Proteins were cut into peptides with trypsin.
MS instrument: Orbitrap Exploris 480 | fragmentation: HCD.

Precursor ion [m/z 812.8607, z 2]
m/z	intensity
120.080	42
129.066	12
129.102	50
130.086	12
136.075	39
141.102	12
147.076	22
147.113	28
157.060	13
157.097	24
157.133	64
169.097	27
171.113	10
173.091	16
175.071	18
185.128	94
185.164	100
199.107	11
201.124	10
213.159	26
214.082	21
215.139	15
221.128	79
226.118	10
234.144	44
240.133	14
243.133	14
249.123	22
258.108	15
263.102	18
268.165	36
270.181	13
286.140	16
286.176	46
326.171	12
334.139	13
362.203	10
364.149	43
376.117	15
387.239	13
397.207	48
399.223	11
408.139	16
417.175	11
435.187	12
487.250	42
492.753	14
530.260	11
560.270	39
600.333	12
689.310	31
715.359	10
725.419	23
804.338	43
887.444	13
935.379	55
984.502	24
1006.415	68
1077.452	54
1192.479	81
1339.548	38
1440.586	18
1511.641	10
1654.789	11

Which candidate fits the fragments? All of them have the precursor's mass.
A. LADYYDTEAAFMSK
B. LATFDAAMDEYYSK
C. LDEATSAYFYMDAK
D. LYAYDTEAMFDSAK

Choice B, LATFDAAMDEYYSK. Matching the b and y ions to the spectrum gives 5 for A, 15 for B, 2 for C and 2 for D.

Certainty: 99%
Explained peaks: Imm-F (120.080), y1-H2O (129.102), y1-NH3 (130.086), Imm-Y (136.075), y1 (147.113), a2 (157.133), int. AT (173.091), b2 (185.128), int. TF-CO (221.128), y2 (234.144), int. TF (249.123), int. DAA (258.108), int. FD (263.102), b3-H2O (268.165), b3 (286.176), int. FDA (334.139), int. TFD (364.149), int. MDE (376.117), y3 (397.207), int. DEY (408.139), int. ATFD (435.187), b5-H2O (530.260), y4 (560.270), y5 (689.310), y6 (804.338), y7 (935.379), y8 (1006.415), y9 (1077.452), y10 (1192.479), y11 (1339.548), y12 (1440.586), y13 (1511.641)